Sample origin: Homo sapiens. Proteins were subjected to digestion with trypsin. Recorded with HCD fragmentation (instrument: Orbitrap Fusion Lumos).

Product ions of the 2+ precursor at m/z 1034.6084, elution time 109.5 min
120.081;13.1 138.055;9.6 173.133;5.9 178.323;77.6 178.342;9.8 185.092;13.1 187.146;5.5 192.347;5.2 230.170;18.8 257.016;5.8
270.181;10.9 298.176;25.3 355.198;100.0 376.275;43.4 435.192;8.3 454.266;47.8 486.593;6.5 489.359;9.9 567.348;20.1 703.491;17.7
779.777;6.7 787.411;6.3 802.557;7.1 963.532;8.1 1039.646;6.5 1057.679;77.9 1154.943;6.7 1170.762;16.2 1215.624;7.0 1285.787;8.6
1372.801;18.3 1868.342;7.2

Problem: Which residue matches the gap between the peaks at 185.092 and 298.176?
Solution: The distance between the peaks is 113.084, which fits the residue mass of leucine or isoleucine (L/I), 113.084.

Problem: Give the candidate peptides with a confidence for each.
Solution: (ac)-AALGVLESDLPSAVTLLK(tmt)
Confidence: firm
Alternative assignments: none

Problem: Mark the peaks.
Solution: y1 (376.275), y2 (489.359), y4 (703.491), y5 (802.557), y8 (1057.679), y9 (1170.762), y10 (1285.787), b2 (185.092), b3 (298.176), b4 (355.198), b5 (454.266), b6 (567.348), a3 (270.181), cleaved tag (230.170)

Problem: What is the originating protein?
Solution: Neuroguidin (NGDN, Q8NEJ9), residues 2 to 19.

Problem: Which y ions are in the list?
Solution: y1, y2, y4, y5, y8, y9 and y10.

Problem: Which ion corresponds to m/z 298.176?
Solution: Peak at m/z 298.176, assigned b3: the first 3 residues (AAL), charge 1+.

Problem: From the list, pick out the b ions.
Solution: b2, b3, b4, b5 and b6.